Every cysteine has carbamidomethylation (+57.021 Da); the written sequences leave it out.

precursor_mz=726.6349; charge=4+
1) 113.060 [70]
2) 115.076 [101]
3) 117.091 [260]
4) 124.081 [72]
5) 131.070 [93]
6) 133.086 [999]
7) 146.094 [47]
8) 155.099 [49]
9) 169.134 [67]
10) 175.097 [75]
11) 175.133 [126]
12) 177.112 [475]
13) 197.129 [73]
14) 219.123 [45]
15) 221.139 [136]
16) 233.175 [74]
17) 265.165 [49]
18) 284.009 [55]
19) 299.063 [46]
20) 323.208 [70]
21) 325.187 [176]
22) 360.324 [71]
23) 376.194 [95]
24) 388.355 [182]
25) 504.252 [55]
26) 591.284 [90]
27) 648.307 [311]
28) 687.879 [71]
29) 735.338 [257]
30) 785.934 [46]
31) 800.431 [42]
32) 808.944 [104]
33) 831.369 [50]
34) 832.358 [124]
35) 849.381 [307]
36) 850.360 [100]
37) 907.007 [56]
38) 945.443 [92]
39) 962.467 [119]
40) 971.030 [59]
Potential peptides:
1) ELPPKPLSRPQQSSAPVQLNSGSQSNR with an M+1 precursor - good, 90%
Modifications: none | Matched intensity: 37% | Bond coverage: 9 of 26 | Taxon: Homo sapiens | Measured neutral mass: 2902.510 Da (M+1 peak)
Peak identities: y3 at 376.194, y4 at 504.252, y5 at 591.284, y6 at 648.307, y7 at 735.338, y8 at 849.381, y9 at 962.467, b15^2+ at 808.944, b17^2+ at 907.007, b18^2+ at 971.030, b23^3+ at 800.431, y8-18 at 831.369, y8-17 at 832.358, y9-17 at 945.443, PPK internal at 323.208, PVQ internal at 325.187

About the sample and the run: Derived from Homo sapiens. The protease here was trypsin. MS/MS fragmentation: HCD.